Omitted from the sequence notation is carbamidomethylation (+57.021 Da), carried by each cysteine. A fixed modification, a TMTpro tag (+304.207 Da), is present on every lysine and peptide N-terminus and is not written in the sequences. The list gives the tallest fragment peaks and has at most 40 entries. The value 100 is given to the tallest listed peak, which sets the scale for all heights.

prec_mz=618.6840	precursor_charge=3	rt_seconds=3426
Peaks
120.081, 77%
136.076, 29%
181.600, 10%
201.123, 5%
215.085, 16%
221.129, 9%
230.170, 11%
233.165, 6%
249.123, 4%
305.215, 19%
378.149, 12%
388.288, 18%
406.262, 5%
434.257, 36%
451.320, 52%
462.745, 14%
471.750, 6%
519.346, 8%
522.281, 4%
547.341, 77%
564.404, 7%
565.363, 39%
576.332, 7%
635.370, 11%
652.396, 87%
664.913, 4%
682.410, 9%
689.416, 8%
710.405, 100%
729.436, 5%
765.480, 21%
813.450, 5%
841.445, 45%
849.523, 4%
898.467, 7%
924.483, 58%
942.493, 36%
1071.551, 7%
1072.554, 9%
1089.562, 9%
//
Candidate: EIYMTFLSNK
How sure: 0.99
Mods: only the fixed ones | Mass error: +2.6 ppm | Matched intensity: 83% | Backbone bonds with an ion: 9 of 9 | From protein: Regulator of G-protein signaling 10 (Rgs10, Q9CQE5) | Position in protein: 92-101 | Taxon: Mus musculus | Observed mass: 1853.030 Da | Order taken from the database: none
Fragment annotation: 451.32 is y1, 565.36 is y2, 652.40 is y3, 765.48 is y4, 434.26 is b1, 547.34 is b2, 710.41 is b3, 841.45 is b4, 942.49 is b5, 1089.56 is b6, 635.37 is y3-NH3, 924.48 is b5-H2O, 1071.55 is b6-H2O, 406.26 is a1, 519.35 is a2, 682.41 is a3, 813.45 is a4, 201.12 is int(LS), 221.13 is int(TF-CO), 249.12 is int(TF), 120.08 is immonium F, 136.08 is immonium Y, 305.22 is tag ion

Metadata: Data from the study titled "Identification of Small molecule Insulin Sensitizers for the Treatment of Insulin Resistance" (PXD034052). Derived from Mus musculus. Sample details: multiplex: pooled TMTpro-16plex channels of mixed experimental conditions. Proteolysis was carried out with trypsin. How were the spectra acquired? On Orbitrap Eclipse, using HCD.